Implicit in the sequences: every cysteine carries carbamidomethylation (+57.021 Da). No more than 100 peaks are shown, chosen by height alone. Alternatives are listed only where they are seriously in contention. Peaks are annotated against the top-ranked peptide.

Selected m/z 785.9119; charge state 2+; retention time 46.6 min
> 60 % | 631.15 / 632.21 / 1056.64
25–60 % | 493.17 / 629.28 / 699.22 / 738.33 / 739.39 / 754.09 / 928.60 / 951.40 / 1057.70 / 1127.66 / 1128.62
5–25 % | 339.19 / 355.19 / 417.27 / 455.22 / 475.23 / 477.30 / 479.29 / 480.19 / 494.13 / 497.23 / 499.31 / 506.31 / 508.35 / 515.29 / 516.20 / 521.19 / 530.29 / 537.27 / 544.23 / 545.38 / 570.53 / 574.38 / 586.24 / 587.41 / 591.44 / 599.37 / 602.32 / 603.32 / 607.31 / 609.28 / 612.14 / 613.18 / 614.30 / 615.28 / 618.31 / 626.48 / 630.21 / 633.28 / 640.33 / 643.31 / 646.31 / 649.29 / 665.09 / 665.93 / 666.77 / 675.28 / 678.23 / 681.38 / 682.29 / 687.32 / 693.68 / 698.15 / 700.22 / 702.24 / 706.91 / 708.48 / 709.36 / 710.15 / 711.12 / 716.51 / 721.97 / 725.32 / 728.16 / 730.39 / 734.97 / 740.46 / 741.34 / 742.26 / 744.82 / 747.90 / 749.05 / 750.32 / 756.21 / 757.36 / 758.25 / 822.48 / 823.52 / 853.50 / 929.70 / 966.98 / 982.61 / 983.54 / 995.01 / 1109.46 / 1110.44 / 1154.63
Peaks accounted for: [(417.27, "y3 +ELR"), (530.29, "y4 +L"), (629.28, "y5 +V"), (928.60, "y8 +GNQ"), (1056.64, "y10 +GA"), (1127.66, "y11 +A"), (515.29, "b5"), (643.31, "b7 +GA"), (1154.63, "b12"), (853.50, "y7-18"), (497.23, "b5-18"), (630.21, "y5 iso1"), (929.70, "y8 iso1"), (1057.70, "y10 iso1"), (1128.62, "y11 iso1")]
Best match: ESNIAGAGNQVLELR 0.99
Mods: none
Theoretical neutral mass: 1569.8111 Da
Mass error: -1.2 ppm
Backbone bonds with an ion: 6 of 14
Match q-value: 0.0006
Measured neutral mass: 1569.809 Da

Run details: Sample: Trypanosoma cruzi Dm28c. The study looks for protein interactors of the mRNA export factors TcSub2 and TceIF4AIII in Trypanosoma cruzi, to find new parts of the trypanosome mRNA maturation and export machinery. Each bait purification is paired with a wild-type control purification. Conditions of this sample: strain: Dm28c; treatment: pull-down bait TceIF4AIII. Protein cleavage by trypsin. The instrument was LTQ Orbitrap XL ETD. The fragment scans are low resolution (about ±0.5 m/z).